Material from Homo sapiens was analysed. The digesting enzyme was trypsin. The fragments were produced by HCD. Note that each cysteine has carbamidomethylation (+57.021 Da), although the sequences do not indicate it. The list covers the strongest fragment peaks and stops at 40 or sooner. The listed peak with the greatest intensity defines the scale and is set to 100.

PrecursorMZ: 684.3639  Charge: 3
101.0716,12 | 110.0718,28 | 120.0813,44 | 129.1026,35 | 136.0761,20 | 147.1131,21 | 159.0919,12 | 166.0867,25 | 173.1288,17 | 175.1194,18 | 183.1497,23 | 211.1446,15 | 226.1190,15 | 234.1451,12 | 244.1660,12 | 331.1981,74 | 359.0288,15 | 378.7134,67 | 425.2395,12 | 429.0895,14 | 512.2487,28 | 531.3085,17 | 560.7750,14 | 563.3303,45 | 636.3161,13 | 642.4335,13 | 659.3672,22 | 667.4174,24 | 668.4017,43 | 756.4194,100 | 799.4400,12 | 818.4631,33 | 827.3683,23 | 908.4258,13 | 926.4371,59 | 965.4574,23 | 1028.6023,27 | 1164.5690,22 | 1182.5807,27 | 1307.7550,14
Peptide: ENSLYHPILDIPQMRPK, probable
Precursor mass error: +1.4 ppm
Matched intensity: 37%
Cleavages seen: 7 of 16
Protein: Ral GTPase-activating protein subunit alpha-1 (RALGAPA1, Q6GYQ0)
Taxon: Homo sapiens
Neutral mass: 2050.070 Da
Stretches of unproven order: E1-H6, P7-D10, M14-R15
Peak assignments:
101.0716,12 Imm-Q | 110.0718,28 Imm-H | 120.0813,44 none | 129.1026,35 y1-H2O | 136.0761,20 Imm-Y | 147.1131,21 y1 | 159.0919,12 none | 166.0867,25 none | 173.1288,17 none | 175.1194,18 none | 183.1497,23 none | 211.1446,15 none | 226.1190,15 none | 234.1451,12 none | 244.1660,12 y2 | 331.1981,74 none | 359.0288,15 none | 378.7134,67 y6 2+ | 425.2395,12 none | 429.0895,14 none | 512.2487,28 none | 531.3085,17 y4 | 560.7750,14 none | 563.3303,45 none | 636.3161,13 none | 642.4335,13 none | 659.3672,22 y5 | 667.4174,24 none | 668.4017,43 none | 756.4194,100 y6 | 799.4400,12 none | 818.4631,33 none | 827.3683,23 none | 908.4258,13 none | 926.4371,59 none | 965.4574,23 none | 1028.6023,27 none | 1164.5690,22 b10-H2O | 1182.5807,27 b10 | 1307.7550,14 y11
Another precursor seems to contribute: LSSWHTDVPPISSTLVPSK [z=3] - y2 234.1451, y3 331.1981, y8 818.4631, b7 827.3683, b8 926.4371, y10 1028.6023